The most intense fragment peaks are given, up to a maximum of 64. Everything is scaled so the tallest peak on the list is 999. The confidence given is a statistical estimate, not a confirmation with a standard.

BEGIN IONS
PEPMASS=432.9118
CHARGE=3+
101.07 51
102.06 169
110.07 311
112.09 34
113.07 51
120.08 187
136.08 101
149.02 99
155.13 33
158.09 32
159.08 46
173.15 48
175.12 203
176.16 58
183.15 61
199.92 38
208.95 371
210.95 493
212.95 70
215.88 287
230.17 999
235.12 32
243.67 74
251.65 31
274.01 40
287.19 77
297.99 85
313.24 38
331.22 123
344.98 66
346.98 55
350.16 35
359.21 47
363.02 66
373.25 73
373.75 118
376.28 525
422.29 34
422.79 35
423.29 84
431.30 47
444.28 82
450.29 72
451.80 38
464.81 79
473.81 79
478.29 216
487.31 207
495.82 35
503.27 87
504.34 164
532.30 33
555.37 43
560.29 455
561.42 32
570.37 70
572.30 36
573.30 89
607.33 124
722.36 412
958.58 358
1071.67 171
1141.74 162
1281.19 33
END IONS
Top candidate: [+229.1629]-TFEDAQK[+229.1629] [98%]
Elemental formula: C52[13C]8H95N11[15N]2O18
Calculated mass: 1295.7127 Da
Explained intensity: 38%
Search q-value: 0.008
Source protein: RNA polymerase II-associated factor 1 homolog (PAF1, Q8N7H5)
Position in protein: 182-188
Precursor neutral mass: 1295.714 Da
Order not shown by the fragments: none
Labelled peaks: 230.17 = cleaved tag, 376.28 = y1, 722.36 = b4, 478.29 = b2, 487.31 = y2-NH3, 120.08 = Imm-F, 102.06 = Imm-E, 504.34 = y2, 607.33 = b3, 331.22 = b1, 450.29 = a2, 101.07 = Imm-Q

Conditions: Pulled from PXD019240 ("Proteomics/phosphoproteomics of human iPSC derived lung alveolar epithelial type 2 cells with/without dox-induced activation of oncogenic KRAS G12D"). The sample was taken from Homo sapiens. Proteins were cut into peptides with trypsin. Run on Q Exactive HF-X. Peaks come from MaxQuant's processed lists, in which most multiply charged fragments are given as 1+.